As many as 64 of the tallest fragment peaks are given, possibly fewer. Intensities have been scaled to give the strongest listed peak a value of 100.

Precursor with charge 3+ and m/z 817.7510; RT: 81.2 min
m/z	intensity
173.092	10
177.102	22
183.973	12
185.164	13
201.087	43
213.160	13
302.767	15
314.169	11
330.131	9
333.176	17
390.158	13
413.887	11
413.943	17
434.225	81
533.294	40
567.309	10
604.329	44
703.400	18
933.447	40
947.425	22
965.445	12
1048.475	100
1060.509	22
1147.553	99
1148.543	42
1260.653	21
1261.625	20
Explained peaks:
333.176 y(3) +GEK
434.225 y(4) +T
533.294 y(5) +V
604.329 y(6) +A
703.400 y(7) +V
933.447 y(9) +DD
1048.475 y(10) +D
1147.553 y(11) +V
1260.653 y(12) +L
201.087 b(2) +AE
314.169 b(3) +L
965.445 b(9)
947.425 b(9)-H2O
1060.509 b(10)-H2O
173.092 a(2)
185.164 internal LV-CO
213.160 internal LV
330.131 internal VDD
Sequences that fit: {"AELAC[Carbamidomethyl]VYASLILVDDDVAVTGEK": "99%"}
Modifications: carbamidomethylation on C5
Intensity explained: 79%
Protein's organism: Drosophila melanogaster
Observed mass: 2450.231 Da

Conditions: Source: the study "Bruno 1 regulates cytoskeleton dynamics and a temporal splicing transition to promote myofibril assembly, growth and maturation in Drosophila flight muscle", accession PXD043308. Sample: Drosophila melanogaster. The protein sample was treated with trypsin for digestion. Tandem mass spectra were obtained on Q Exactive HF by means of HCD fragmentation.